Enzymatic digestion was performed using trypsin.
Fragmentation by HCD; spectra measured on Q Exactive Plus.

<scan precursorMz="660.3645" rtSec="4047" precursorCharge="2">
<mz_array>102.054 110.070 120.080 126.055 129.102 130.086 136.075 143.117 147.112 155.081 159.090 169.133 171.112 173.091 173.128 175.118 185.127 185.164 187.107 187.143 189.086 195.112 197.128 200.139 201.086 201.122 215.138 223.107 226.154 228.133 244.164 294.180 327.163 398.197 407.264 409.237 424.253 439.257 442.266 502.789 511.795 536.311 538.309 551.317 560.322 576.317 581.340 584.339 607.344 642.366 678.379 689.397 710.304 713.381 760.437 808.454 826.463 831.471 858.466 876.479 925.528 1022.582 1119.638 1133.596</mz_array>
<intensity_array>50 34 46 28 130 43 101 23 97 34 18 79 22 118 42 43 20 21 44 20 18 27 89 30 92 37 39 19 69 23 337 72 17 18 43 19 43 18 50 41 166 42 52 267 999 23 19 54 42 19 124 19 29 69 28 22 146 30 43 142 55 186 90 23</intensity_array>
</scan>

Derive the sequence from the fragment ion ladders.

The neutral mass of the precursor (m/z 660.3645, 2+) is 1318.714 Da.

y series, read from the C-terminus, starting from water plus a proton (19.018):
y1 147.112: +128.094 = K
y2 244.164: +97.052 = P
y4 442.266: +198.102 = a gap that fits P + T (order open)
y6 584.339: +142.073 = perhaps A + A
y7 713.381: +129.042 = perhaps E
y8 826.463: +113.082 = L/I
y9 925.528: +99.065 = V
y10 1022.582: +97.054 = P
y11 1119.638: +97.056 = P
MH+ exceeds the last y ion by 200.08, corresponding to a gap that fits A + E (order open)

For the b series, read from the N-terminus and start from a proton (1.007):
b2 201.086: +200.079 = a gap that fits A + E (order open)
b(n) 607.344: +406.258 = a gap, not read here

Combined: (200.079 Da)PPVL(129.042 Da)(142.073 Da)(198.102 Da)PK. These steps give only the mass of each gap. Leu and Ile weigh the same, so both are written L.

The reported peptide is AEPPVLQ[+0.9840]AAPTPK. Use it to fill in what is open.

AE weighs 200.080, for the gap of 200.079.
Q[+0.9840] weighs 129.043, for the gap of 129.042.
AA weighs 142.074, for the gap of 142.073.
PT weighs 198.100, for the gap of 198.102.
Peptide mass: 1318.713 Da (calculated).

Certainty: 0.99
Fragment assignments: y1 at 147.11, y2 at 244.16, y4 at 442.27, y6 at 584.34, y7 at 713.38, y8 at 826.46, y9 at 925.53, y10 at 1022.58, y10++ at 511.80, y11 at 1119.64, y11++ at 560.32, b2 at 201.09, b6 at 607.34, y1-H2O at 129.10, y1-NH3 at 130.09, y2-H2O at 226.15, y4-H2O at 424.25, y8-H2O at 808.45, y10-H2O++ at 502.79, y11-H2O++ at 551.32, a2 at 173.09, internal PV-CO at 169.13, internal PP at 195.11, internal PV at 197.13, internal PPV at 294.18, internal PPVL at 407.26, internal PVLQ[+0.9840] at 439.26, immonium E at 102.05